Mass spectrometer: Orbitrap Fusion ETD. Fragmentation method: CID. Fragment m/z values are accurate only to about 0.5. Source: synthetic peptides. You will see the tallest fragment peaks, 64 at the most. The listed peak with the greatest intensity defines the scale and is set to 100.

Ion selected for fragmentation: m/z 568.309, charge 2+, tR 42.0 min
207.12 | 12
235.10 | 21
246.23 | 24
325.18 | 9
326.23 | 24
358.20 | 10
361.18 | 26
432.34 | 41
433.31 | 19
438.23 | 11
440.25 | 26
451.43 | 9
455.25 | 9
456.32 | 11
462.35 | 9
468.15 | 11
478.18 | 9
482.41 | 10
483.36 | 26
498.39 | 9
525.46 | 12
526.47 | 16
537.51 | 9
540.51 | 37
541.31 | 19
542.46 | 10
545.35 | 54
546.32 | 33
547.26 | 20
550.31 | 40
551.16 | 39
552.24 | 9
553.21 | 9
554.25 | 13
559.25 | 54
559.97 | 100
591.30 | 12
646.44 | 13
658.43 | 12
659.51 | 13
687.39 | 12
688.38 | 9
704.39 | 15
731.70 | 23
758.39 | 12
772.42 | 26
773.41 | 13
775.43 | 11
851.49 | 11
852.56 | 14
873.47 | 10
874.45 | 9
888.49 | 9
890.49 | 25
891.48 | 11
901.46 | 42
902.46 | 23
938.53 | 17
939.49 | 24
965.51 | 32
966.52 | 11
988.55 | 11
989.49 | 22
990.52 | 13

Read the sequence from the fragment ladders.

The precursor is at m/z 568.309, its charge is 2+, and its neutral mass is 1134.603 Da.

y-ion series, C-terminus onward, starting at 19.018 (water plus a proton):
y2 246.23: +227.21 = a gap (could be A + R, or K/Q + V, or L/I + N, in either order)
y3 361.18: +114.95 = D
y4 432.34: +71.16 = A
y5 545.35: +113.01 = L/I
y6 658.43: +113.08 = L/I
y7 772.42: +113.99 = N
y8 901.46: +129.04 = E
y9 988.55: +87.09 = S
From the last y ion to the whole peptide (MH+): 147.06 = F

b series, N-terminal end first, starting from the mass of a proton (1.007):
b2 235.10: +234.09 = a gap (could be A + Y, or F + S, or H + P, or M(+15.99) + S, in either order)
b4 478.18: +243.08 = a gap (could be D + K/Q, or E + N, or G + W, or R + S, in either order)
b5 591.30: +113.12 = L/I
b6 704.39: +113.09 = L/I
b7 775.43: +71.04 = A
b8 890.49: +115.06 = D
b9 989.49: +99.00 = V
Whole peptide (MH+, less water) minus the last b ion: 128.11 = K/Q

With a calculated mass of 1134.592 Da, FSENLLADVK is the matched peptide. Note that the steps do not separate L from I or K from Q.

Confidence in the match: 0.99
Peak identities: a2 = 207.12 | b2 = 235.10 | y2 = 246.23 | y3 = 361.18 | y4 = 432.34 | y8++ = 451.43 | b4 = 478.18 | y5 = 545.35 | parent-H2O++ = 559.25 | b5 = 591.30 | y6 = 658.43 | b6 = 704.39 | b7-NH3 = 758.39 | y7 = 772.42 | y7 isotope = 773.41 | b7 = 775.43 | b8 = 890.49 | b8 isotope = 891.48 | y8 = 901.46 | y8 isotope = 902.46 | y9 = 988.55 | b9 = 989.49 | b9 isotope = 990.52